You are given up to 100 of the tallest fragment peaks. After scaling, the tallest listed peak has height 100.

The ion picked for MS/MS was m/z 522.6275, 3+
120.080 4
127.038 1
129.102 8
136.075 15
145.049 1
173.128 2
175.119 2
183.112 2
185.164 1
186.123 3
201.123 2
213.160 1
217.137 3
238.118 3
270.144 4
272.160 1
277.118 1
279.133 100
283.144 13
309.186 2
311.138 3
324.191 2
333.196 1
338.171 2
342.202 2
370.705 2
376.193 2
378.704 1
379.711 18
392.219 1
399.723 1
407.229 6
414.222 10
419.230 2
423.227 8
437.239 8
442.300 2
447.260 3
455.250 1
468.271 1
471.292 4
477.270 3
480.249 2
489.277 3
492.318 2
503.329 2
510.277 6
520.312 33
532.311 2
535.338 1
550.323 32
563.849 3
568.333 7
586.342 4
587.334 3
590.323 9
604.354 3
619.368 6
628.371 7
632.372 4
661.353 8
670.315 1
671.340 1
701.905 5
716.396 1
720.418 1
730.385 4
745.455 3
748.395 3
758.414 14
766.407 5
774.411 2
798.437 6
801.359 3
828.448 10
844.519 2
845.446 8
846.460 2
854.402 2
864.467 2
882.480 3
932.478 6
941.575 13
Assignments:
ion	m/z
immonium F	120.080
immonium Y	136.075
y1+	175.119
a2+	283.144
b2+	311.138
y12+++	468.271
y8++	471.292
y4+	503.329
y9++	535.338
y10++	563.849
y11-H2O++	619.368
y11++	628.371
y5+	632.372
y12++	701.905
y6+	745.455
y7+	844.519
y8+	941.575
Best candidate: YFEGKPVIETVKR (near certain, 99%)
Modifications: none
Elemental formula: C73H116N18O20
Monoisotopic mass: 1564.8613 Da
Precursor mass error: -0.4 ppm
Explained intensity: 18%
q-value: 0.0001
Precursor neutral mass: 1564.861 Da
Residues the ladder does not order: T10-K12
Likely interfering peptide: LSSPATLNSR (2+), giving b2+ 201.123, y3+ 376.193, y4+ 489.277, y5+ 590.323, y7+ 758.414, y8+ 845.446, y9+ 932.478

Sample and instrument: The digesting enzyme was trypsin. Fragmentation by HCD; spectra measured on LTQ Orbitrap.